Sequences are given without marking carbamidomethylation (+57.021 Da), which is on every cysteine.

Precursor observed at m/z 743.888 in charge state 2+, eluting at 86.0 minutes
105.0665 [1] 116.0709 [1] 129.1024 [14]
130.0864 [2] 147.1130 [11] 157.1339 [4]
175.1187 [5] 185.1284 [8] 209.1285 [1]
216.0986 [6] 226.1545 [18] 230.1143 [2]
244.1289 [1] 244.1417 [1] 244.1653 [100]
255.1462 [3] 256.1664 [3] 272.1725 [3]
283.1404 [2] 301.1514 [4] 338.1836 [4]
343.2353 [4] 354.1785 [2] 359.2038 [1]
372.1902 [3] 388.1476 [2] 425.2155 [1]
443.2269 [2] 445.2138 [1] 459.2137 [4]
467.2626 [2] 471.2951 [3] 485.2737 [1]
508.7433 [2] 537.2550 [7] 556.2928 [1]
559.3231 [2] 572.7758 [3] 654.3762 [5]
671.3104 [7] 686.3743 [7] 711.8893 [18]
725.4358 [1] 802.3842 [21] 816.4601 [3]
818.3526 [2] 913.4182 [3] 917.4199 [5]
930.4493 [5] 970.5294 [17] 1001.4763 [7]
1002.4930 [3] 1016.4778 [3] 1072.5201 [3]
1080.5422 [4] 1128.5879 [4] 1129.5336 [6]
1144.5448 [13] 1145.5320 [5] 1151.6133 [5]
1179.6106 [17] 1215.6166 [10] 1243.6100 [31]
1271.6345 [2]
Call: DGQRVDM[+15.9949]VVGAVPK (prob. 0.99)
Theoretical neutral mass: 1485.7610 Da | Bonds covered: 10 of 13 | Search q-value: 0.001 | Order not fixed by the main ion series: G2-V5
Matched peaks:
105.0665 [1](none) 116.0709 [1](none) 129.1024 [14](y1-H2O)
130.0864 [2](y1-NH3) 147.1130 [11](y1) 157.1339 [4](none)
175.1187 [5](none) 185.1284 [8](none) 209.1285 [1](none)
216.0986 [6](none) 226.1545 [18](y2-H2O) 230.1143 [2](none)
244.1289 [1](none) 244.1417 [1](none) 244.1653 [100](y2)
255.1462 [3](none) 256.1664 [3](internal-VVG) 272.1725 [3](none)
283.1404 [2](none) 301.1514 [4](none) 338.1836 [4](none)
343.2353 [4](y3) 354.1785 [2](none) 359.2038 [1](none)
372.1902 [3](none) 388.1476 [2](none) 425.2155 [1](none)
443.2269 [2](none) 445.2138 [1](none) 459.2137 [4](b8²⁺)
467.2626 [2](none) 471.2951 [3](y5) 485.2737 [1](none)
508.7433 [2](b9²⁺) 537.2550 [7](b10²⁺) 556.2928 [1](b5)
559.3231 [2](none) 572.7758 [3](b11²⁺) 654.3762 [5](y13-CH4SO²⁺)
671.3104 [7](b6) 686.3743 [7](y13²⁺) 711.8893 [18](precursor-CH4SO²⁺)
725.4358 [1](none) 802.3842 [21](none) 816.4601 [3](y8)
818.3526 [2](b7) 913.4182 [3](none) 917.4199 [5](b8)
930.4493 [5](none) 970.5294 [17](none) 1001.4763 [7](none)
1002.4930 [3](none) 1016.4778 [3](b9) 1072.5201 [3](none)
1080.5422 [4](b11-CH4SO) 1128.5879 [4](none) 1129.5336 [6](none)
1144.5448 [13](b11) 1145.5320 [5](none) 1151.6133 [5](none)
1179.6106 [17](b12-CH4SO) 1215.6166 [10](a12) 1243.6100 [31](b12)
1271.6345 [2](none)

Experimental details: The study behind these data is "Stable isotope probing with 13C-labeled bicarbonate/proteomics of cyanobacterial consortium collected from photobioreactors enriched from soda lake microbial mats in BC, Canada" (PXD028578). Organism of origin: Phormidium sp. OSCR. The sample: material: cell pellet; treatment: 13C-bicarbonate (2% 13C); setting: stirred photobioreactor, 16:8 h light:dark. The protein sample was treated with trypsin for digestion. Fragmentation: HCD; instrument: Q Exactive.